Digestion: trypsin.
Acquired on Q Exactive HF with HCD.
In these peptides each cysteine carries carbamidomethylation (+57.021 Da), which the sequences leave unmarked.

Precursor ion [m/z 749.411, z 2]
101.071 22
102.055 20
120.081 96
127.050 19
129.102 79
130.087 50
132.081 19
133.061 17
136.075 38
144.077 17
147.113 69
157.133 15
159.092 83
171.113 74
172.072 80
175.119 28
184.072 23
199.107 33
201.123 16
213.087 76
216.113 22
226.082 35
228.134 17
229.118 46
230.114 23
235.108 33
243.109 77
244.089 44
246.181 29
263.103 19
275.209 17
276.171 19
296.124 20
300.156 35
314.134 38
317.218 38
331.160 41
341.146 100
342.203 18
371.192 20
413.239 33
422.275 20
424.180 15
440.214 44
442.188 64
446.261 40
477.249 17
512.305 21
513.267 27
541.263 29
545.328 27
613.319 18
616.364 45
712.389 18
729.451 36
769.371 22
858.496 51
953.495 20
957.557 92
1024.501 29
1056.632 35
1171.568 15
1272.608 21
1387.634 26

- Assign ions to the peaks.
  147.11: y1, 246.18: y2, 317.22: y3, 446.26: y4, 545.33: y5, 616.36: y6, 729.45: y7, 858.50: y8, 957.56: y9, 1056.63: y10, 199.11: b2, 314.13: b3, 442.19: b4, 541.26: b5, 769.37: b7, 953.50: b9, 129.10: y1-H2O, 130.09: y1-NH3, 296.12: b3-H2O, 424.18: b4-H2O, 171.11: a2, 513.27: a5, 300.16: AVE internal, 341.15: PDQ internal, 342.20: VEI internal, 371.19: AVEA internal, 413.24: VEIA internal, 440.21: PDQV internal, 101.07: imm. Q, 102.06: imm. E

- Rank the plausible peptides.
  1. TPDQVVEIAVEAVK (confidence 99%)
Likely co-fragmented peptide: NGAIDFGWDTFDEETQFKK, 3+, precursor 750.01. Ions: 172.07: b2, 243.11: b3, 275.21: y2, 422.28: y3, 1024.50: y8, 1171.57: y9, 1272.61: y10, 1387.63: y11